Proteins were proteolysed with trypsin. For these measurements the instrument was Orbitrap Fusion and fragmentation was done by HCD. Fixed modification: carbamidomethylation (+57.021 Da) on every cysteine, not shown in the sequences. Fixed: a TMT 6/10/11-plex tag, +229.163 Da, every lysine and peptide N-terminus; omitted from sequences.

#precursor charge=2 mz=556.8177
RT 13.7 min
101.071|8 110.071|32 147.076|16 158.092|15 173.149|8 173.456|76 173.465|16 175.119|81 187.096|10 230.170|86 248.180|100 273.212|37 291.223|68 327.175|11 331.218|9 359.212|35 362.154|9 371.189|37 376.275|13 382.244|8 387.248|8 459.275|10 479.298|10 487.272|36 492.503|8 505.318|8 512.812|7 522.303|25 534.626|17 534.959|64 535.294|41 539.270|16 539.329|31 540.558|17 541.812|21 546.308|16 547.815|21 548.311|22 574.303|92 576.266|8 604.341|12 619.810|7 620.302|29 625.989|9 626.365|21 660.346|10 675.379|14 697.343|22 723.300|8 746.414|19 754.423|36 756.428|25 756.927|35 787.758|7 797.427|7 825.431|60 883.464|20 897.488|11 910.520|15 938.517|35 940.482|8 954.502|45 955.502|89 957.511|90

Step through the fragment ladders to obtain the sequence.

Neutral precursor mass: 1111.621 Da, from m/z 556.8177 at charge 2+.

y ions, from the C-terminus, starting at water plus a proton (19.018):
y1 175.119: +156.101 = R
y(n) 539.329: +364.210 = a gap, not read here
y(n) 626.365: +87.036 = S
y(n) 754.423: +128.058 = Q
MH+ - last y ion: 358.21 = E with the terminal +229.16

Reading from the N-terminal end, the b series starts at a proton (1.007):
b1 359.212: +358.205 = E with the terminal +229.16
b2 487.272: +128.060 = Q
b3 574.303: +87.031 = S
b(n) 825.431: +251.128 = a gap, not read here
b(n) 938.517: +113.086 = L/I
Remainder from the last b ion to MH+ minus water: 156.10 = R

Putting the steps together: EQS[251.128 Da]LR. This is not a full sequence. L stands for leucine or isoleucine, which have the same mass.

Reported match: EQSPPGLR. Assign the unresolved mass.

PPG accounts for the 251.128 gap (calc. 251.127).
Its calculated mass is 1111.619 Da, and the precursor gives 1111.621.

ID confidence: 95%
Explained peaks: 101.07: imm Q | 158.09: y1-NH3+ | 175.12: y1+ | 230.17: intact tag | 331.22: a1+ | 359.21: b1+ | 459.28: a2+ | 487.27: b2+ | 522.30: y5-NH3+ | 539.33: y5+ | 546.31: a3+ | 547.82: parent-H2O++ | 548.31: parent-H2O++ 13C | 574.30: b3+ | 626.37: y6+ | 754.42: y7+ | 825.43: b6+ | 910.52: a7+ | 938.52: b7+